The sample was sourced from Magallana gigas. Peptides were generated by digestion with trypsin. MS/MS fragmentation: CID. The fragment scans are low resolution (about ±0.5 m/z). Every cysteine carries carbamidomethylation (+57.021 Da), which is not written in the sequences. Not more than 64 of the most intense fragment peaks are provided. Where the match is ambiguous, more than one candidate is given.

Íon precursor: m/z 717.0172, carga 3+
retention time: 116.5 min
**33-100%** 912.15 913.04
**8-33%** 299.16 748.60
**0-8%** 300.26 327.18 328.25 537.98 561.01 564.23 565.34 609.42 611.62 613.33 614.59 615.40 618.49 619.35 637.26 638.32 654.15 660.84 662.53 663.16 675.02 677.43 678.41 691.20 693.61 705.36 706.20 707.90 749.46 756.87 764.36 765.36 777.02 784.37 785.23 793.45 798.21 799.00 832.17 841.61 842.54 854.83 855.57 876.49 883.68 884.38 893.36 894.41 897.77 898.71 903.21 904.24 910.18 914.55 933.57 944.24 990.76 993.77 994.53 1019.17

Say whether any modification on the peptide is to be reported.
No modification to report.

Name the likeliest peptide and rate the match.
YYGGNVFIDKVESLCQTR (secure)

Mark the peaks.
- a2, 299.16
- b2, 327.18
- y4, 564.23
- y4 13C, 565.34
- y10^2, 618.49
- b6-17, 637.26
- b6-17 13C, 638.32
- b6, 654.15
- y11^2, 675.02
- y5, 677.43
- y12^2, 748.60
- y6, 764.36
- y6 13C, 765.36
- y7, 893.36
- y7 13C, 894.41
- y16^2, 912.15

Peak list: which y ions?
y4, y5, y6, y7, y10, y11, y12 and y16.

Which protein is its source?
Serine hydroxymethyltransferase (CGI_10008707, K1QCY0), residues 91 to 108 (shared; other genes: 1).